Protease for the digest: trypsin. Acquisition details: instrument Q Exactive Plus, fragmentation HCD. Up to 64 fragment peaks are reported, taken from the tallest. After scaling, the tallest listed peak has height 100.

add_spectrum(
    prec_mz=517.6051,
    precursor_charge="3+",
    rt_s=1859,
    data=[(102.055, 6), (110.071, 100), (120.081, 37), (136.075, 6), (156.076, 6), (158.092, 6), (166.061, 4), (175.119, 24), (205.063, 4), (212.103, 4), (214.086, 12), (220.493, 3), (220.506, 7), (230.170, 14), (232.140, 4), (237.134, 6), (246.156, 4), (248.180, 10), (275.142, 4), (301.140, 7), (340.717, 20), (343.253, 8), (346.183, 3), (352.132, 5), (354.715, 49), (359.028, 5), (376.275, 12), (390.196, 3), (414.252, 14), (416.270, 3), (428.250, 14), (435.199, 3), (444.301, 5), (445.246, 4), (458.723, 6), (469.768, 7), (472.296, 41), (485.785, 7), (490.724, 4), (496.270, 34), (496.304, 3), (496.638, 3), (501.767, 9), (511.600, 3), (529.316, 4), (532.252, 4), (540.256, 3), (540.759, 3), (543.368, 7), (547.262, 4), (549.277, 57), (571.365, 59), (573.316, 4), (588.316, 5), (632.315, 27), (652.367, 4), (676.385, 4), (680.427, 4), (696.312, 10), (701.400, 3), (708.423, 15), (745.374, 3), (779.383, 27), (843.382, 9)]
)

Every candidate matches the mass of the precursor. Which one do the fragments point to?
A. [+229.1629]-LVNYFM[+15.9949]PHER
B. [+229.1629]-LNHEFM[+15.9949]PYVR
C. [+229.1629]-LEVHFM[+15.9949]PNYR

C. The number of matched b and y ions is 2 for A, 2 for B and 14 for C.

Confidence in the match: near certain
Assignments: 175.119 y1 +R; 549.277 y4 +PNY; 275.142 y4 2+; 696.312 y5 +M[+15.9949]; 843.382 y6 +F; 490.724 y7 2+ +H; 540.256 y8 2+ +V; 343.253 b1 +[+229.1629]-L; 472.296 b2 +E; 571.365 b3 +V; 708.423 b4 +H; 354.715 b4 2+; 428.250 b5 2+ +F; 501.767 b6 2+ +M[+15.9949]; 158.092 y1-NH3; 435.199 y3-NH3; 532.252 y4-NH3; 632.315 y5-CH4SO; 779.383 y6-CH4SO; 458.723 y7-CH4SO 2+; 444.301 a2; 543.368 a3; 680.427 a4; 496.270 parent-CH4SO 3+; 511.600 parent-H2O 3+; 212.103 internal PN; 237.134 internal VH; 102.055 imm E; 110.071 imm H; 120.081 imm F; 136.075 imm Y; 230.170 cleaved tag; 540.759 y8 2+ M+1